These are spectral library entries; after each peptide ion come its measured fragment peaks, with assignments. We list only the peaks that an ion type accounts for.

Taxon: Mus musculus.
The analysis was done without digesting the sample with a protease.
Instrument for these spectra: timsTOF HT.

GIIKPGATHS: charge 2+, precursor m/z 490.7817
1) m/z 243.11 I 93 <y2>
2) m/z 285.14 I 68 <y6++>
3) m/z 349.18 I 55 <y7++>
4) m/z 464.22 I 61 <int. PGATH>
5) m/z 472.21 I 31 <y5>
6) m/z 482.26 I 41 <precursor-NH3++>
7) m/z 509.34 I 32 <b5>
8) m/z 551.26 I 126 <y6-H2O>
9) m/z 569.27 I 999 <y6>
10) m/z 637.41 I 37 <b7>
11) m/z 679.35 I 30 <y7-H2O>
12) m/z 697.36 I 355 <y7>
13) m/z 720.43 I 35 <b8-H2O>
14) m/z 721.44 I 36 <b8-NH3>
15) m/z 738.45 I 32 <b8>
16) m/z 810.45 I 140 <y8>
Assignment confidence: confident, 99%

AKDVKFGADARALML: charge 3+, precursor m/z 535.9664
1) m/z 315.17 I 157 <b3>
2) m/z 414.23 I 221 <b4>
3) m/z 530.29 I 54 <precursor-NH3+++>
4) m/z 596.83 I 74 <y11++>
5) m/z 615.83 I 148 <b12++>
6) m/z 646.36 I 66 <y12++>
7) m/z 672.38 I 650 <b13++>
8) m/z 674.40 I 51 <y6>
9) m/z 703.88 I 999 <y13++>
10) m/z 737.90 I 513 <b14++>
11) m/z 789.43 I 57 <y7>
Assignment confidence: confident, 99%

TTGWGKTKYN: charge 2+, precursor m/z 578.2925
1) m/z 230.15 I 127 <int. KT>
2) m/z 242.11 I 135 <b3-H2O>
3) m/z 260.12 I 212 <b3>
4) m/z 296.12 I 103 <y2>
5) m/z 440.22 I 192 <y7-NH3++>
6) m/z 477.25 I 999 <y8++>
7) m/z 503.26 I 216 <b9-H2O++>
8) m/z 519.26 I 342 <y9-NH3++>
9) m/z 521.31 I 169 <int. KTKY>
10) m/z 525.26 I 441 <y4>
11) m/z 527.77 I 288 <y9++>
12) m/z 528.27 I 367 <y9++ M+1>
13) m/z 569.28 I 176 <precursor-H2O++>
14) m/z 569.78 I 680 <precursor-NH3++>
15) m/z 631.32 I 93 <b6>
16) m/z 653.36 I 298 <y5>
17) m/z 693.36 I 129 <y6-NH3>
18) m/z 710.38 I 870 <y6>
19) m/z 842.45 I 108 <b8-H2O>
20) m/z 896.47 I 99 <y7>
21) m/z 953.48 I 953 <y8>
Assignment confidence: confident, 99%

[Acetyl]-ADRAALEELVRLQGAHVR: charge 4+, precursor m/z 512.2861
1) m/z 390.73 I 123 <y7++>
2) m/z 426.59 I 134 <y11+++>
3) m/z 449.72 I 124 <b8++>
4) m/z 456.22 I 469 <b4>
5) m/z 468.78 I 413 <y8++>
6) m/z 482.28 I 86 <y4>
7) m/z 507.79 I 183 <precursor-H2O++++>
8) m/z 508.04 I 97 <precursor-H2O++++ M+1>
9) m/z 518.31 I 792 <y9++>
10) m/z 527.26 I 999 <b5>
11) m/z 574.86 I 375 <y10++>
12) m/z 612.35 I 95 <a6>
13) m/z 639.38 I 545 <y11++>
14) m/z 640.34 I 433 <b6>
15) m/z 694.89 I 253 <y12-H2O++>
16) m/z 703.90 I 709 <y12++>
17) m/z 769.39 I 157 <b7>
18) m/z 818.45 I 93 <b15++>
Assignment confidence: confident, 99%